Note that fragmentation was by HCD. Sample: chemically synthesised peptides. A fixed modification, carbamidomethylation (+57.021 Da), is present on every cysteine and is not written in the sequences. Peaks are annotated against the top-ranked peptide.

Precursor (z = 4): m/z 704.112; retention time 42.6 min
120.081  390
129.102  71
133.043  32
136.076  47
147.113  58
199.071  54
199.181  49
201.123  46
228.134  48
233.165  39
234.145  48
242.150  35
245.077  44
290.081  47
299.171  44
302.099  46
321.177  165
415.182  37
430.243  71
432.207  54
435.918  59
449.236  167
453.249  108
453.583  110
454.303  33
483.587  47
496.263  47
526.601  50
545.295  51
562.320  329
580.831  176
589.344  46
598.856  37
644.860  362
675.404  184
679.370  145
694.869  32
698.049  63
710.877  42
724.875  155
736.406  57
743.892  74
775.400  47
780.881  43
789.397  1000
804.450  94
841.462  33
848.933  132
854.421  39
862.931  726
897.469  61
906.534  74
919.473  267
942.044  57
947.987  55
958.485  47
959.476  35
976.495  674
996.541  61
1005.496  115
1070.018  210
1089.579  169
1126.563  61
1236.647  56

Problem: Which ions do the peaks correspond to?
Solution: 120.081 -> immonium F | 129.102 -> y1-H2O+ | 133.043 -> immonium C(cam) | 147.113 -> y1+ | 199.181 -> a2+ | 234.145 -> y2+ | 242.150 -> int(LQ) | 245.077 -> int(DE) | 290.081 -> int(CE) | 302.099 -> int(GDE) | 321.177 -> y3+ | 415.182 -> int(LGDE) | 430.243 -> b11+++ | 432.207 -> y4-NH3+ | 449.236 -> y4+ | 483.587 -> b12+++ | 526.601 -> b13+++ | 545.295 -> y10++ | 562.320 -> y5+ | 580.831 -> b10++ | 644.860 -> b11++ | 675.404 -> y6+ | 724.875 -> b12++ | 780.881 -> b13-NH3++ | 789.397 -> b13++ | 804.450 -> y7+ | 854.421 -> b14-NH3++ | 862.931 -> b14++ | 919.473 -> y8+ | 947.987 -> b16++ | 958.485 -> y9-H2O+ | 959.476 -> y9-NH3+ | 976.495 -> y9+ | 1005.496 -> b17++ | 1070.018 -> b18++ | 1089.579 -> y10+ | 1126.563 -> b19++ | 1236.647 -> y11+

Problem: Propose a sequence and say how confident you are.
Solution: {"LLAQRHAELQQCEFLGDEILQSSK": "very high"}

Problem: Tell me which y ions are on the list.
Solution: y1, y2, y3, y4, y5, y6, y7, y8, y9, y10 and y11.